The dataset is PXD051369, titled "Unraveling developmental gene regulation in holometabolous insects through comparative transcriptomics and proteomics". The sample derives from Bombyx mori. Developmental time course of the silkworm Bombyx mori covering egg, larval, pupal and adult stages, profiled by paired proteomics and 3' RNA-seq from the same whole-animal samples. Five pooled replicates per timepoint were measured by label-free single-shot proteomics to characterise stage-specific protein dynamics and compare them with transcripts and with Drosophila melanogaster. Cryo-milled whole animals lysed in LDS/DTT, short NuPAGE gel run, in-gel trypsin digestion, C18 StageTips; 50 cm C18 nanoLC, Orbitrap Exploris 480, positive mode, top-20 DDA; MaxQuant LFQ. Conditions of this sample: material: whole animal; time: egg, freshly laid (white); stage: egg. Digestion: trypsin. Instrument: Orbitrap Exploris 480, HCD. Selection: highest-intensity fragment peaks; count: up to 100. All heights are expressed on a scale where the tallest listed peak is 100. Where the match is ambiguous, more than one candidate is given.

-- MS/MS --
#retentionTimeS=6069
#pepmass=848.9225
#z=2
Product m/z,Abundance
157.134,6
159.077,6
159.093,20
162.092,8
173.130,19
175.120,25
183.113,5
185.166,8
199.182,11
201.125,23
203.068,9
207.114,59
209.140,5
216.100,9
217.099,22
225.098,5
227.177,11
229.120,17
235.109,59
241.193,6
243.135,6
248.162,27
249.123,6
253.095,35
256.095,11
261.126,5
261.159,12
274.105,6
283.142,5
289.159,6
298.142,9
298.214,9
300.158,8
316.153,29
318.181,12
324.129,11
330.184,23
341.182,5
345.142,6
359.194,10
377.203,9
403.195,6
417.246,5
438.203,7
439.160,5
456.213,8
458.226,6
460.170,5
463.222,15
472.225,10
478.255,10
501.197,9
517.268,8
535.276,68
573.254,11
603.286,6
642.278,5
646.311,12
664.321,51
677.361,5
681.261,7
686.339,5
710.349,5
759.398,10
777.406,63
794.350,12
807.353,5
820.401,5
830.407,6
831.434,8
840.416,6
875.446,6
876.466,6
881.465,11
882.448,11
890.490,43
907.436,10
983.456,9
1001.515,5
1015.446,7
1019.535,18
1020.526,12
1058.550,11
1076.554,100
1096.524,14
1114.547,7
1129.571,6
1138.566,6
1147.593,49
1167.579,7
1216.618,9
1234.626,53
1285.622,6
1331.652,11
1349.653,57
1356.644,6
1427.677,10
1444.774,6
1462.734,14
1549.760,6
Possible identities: {"FSLDSAGEILEGTETK": "99%"}
PTMs: none | Molecular formula: C73H117N17O29 | Calculated monoisotopic mass: 1695.8203 Da | Neutral mass: 1695.830 Da | Residues the ladder does not order: T15-K16
Labelled peaks:
248.162 y2
377.203 y3
478.255 y4
535.276 y5
664.321 y6
777.406 y7
890.490 y8
1019.535 y9
1076.554 y10
1147.593 y11
1234.626 y12
1349.653 y13
1462.734 y14
1549.760 y15
235.109 b2
463.222 b4
807.353 b8
359.194 y3-H2O
517.268 y5-H2O
646.311 y6-H2O
759.398 y7-H2O
1001.515 y9-H2O
1058.550 y10-H2O
1129.571 y11-H2O
1216.618 y12-H2O
1331.652 y13-H2O
217.099 b2-H2O
330.184 b3-H2O
603.286 b6-H2O
207.114 a2
840.416 precursor-NH3 2+
159.077 int SA
173.130 int SL-CO
183.113 int SL-H2O
199.182 int IL-CO
201.125 int SL
203.068 int DS
216.100 int SAG
227.177 int IL
229.120 int LD
243.135 int EI
256.095 int DSA-H2O
274.105 int DSA
298.142 int SLD-H2O
300.158 int GEI
316.153 int SLD
345.142 int SAGE